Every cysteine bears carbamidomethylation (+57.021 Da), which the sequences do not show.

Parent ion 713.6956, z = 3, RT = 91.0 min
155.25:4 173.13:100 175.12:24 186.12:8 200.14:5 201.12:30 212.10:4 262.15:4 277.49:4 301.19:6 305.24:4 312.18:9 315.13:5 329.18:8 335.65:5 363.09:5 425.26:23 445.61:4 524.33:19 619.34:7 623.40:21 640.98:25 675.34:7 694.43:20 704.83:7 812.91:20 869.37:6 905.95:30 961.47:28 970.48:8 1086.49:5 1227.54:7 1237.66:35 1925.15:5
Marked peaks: 173.13 = a2, 175.12 = y1, 201.12 = b2, 301.19 = a3, 312.18 = y2, 315.13 = internal QGE, 329.18 = b3, 425.26 = y3, 524.33 = y4, 619.34 = y11++, 623.40 = y5, 694.43 = y6, 812.91 = y15++, 905.95 = y17++, 961.47 = y18-NH3++, 1237.66 = y11
Best candidate: TVQGEGDSKPTDETAVVLHR (prob. 0.99)
Molecular formula: C89H147N27O34
Calculated mass: 2138.0604 Da
Mass error: +2.1 ppm
Bond coverage: 10 of 19
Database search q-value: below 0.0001
From protein: Alpha-mannosidase (TRIADDRAFT_60265, B3S7R6)
Neutral mass: 2138.065 Da
Order not fixed by the main ion series: T1-V2, G4-E5, G6-K9, P10-T14

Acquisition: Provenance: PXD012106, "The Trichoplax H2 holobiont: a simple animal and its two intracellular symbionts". Taxonomy: Trichoplax sp. H2. The sample: material: whole animals. The proteins underwent trypsin digestion. Peptides were fragmented with HCD and the spectra were recorded on Q Exactive.